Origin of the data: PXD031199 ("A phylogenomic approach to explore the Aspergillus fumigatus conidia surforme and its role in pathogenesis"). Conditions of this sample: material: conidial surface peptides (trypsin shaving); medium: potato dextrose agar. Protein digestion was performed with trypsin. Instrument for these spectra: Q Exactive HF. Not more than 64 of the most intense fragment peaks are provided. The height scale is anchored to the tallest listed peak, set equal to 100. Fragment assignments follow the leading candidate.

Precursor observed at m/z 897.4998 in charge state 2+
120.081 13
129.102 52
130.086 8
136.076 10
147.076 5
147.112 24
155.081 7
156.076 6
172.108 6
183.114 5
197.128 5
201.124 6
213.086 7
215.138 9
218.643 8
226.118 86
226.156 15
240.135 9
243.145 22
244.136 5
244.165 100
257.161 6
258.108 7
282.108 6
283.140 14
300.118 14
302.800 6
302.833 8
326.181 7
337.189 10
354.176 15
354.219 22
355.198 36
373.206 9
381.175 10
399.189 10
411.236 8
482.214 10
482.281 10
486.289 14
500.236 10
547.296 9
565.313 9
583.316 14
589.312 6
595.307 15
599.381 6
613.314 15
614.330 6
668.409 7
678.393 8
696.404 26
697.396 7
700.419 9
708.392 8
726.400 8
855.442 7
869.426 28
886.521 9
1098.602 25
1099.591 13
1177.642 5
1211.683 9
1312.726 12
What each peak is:
mz,ion
147.11,y1 +K
244.17,y2 +P
373.21,y3 +E
486.29,y4 +I
599.38,y5 +I
700.42,y6 +T
886.52,y8 +SV
1098.60,y10 +PD
1211.68,y11 +L
1312.73,y12 +T
226.12,b3 +AGP
354.18,b4 +Q
583.32,b6 +KT
696.40,b7 +L
129.10,y1-H2O
130.09,y1-NH3
226.16,y2-H2O
355.20,y3-H2O
565.31,b6-H2O
678.39,b7-H2O
589.31,b12-H2O++
326.18,a4
668.41,a7
155.08,int GP
183.11,int VT-H2O
197.13,int TL-H2O
201.12,int VT
213.09,int PD
215.14,int TL
257.16,int QK
282.11,int PDS-H2O
283.14,int GPQ
300.12,int PDS
399.19,int PDSV
411.24,int GPQK
500.24,int PDSVT
613.31,int PDSVTI
Possible identities: {"AGPQKTLPDSVTIIEPK": "99%"}
Modifications: none
Formula: C80H136N20O26
Theoretical neutral mass: 1792.9935 Da
Explained intensity: 70%
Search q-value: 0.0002
Residues whose order the peaks leave open: A1-P3, P8-D9, S10-V11